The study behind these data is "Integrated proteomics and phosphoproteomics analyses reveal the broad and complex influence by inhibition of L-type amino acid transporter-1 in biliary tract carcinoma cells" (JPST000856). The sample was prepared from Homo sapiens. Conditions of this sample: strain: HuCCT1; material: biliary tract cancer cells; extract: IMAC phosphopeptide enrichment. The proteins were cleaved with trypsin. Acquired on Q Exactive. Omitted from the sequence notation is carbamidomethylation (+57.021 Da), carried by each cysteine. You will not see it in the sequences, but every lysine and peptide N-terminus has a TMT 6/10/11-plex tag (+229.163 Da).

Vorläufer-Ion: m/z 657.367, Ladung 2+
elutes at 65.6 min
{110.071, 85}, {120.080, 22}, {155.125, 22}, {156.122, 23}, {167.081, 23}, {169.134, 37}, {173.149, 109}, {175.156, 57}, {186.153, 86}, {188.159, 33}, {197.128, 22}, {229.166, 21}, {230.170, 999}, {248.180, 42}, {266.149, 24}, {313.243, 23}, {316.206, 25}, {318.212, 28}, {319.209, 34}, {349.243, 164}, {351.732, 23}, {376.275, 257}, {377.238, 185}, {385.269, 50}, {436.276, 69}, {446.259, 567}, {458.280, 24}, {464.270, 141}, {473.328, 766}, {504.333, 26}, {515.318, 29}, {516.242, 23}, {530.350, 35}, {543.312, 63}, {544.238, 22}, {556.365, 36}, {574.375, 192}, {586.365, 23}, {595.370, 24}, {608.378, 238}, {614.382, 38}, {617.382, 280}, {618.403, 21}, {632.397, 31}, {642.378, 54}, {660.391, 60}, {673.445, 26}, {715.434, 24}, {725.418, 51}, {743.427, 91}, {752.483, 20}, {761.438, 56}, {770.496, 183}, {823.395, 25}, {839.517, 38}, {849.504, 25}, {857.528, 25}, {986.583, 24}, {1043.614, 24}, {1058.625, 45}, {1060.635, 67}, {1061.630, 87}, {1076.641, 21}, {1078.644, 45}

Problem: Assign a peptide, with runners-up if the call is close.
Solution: FS[+79.9663]PVTPK
Confidence in the match: near certain

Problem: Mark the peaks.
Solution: {"376.275": "y1+", "473.328": "y2+", "574.375": "y3+", "673.445": "y4+", "770.496": "y5+", "377.238": "b1+", "544.238": "b2+", "556.365": "y3-H2O+", "752.483": "y5-H2O+", "839.517": "y6-H3PO4+", "446.259": "b2-H3PO4+", "543.312": "b3-H3PO4+", "642.378": "b4-H3PO4+", "743.427": "b5-H3PO4+", "823.395": "b5-H2O+", "349.243": "a1+", "516.242": "a2+", "608.378": "precursor-H3PO4++", "169.134": "int(PV-CO)", "197.128": "int(PV)", "120.080": "imm F", "230.170": "whole tag"}

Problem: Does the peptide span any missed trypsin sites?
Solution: Missed cleavages: none.

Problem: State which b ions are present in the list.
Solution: b1 and b2.

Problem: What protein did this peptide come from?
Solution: Zyxin (ZYX, Q15942), residues 266 to 272.

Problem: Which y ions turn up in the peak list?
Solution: y1, y2, y3, y4 and y5.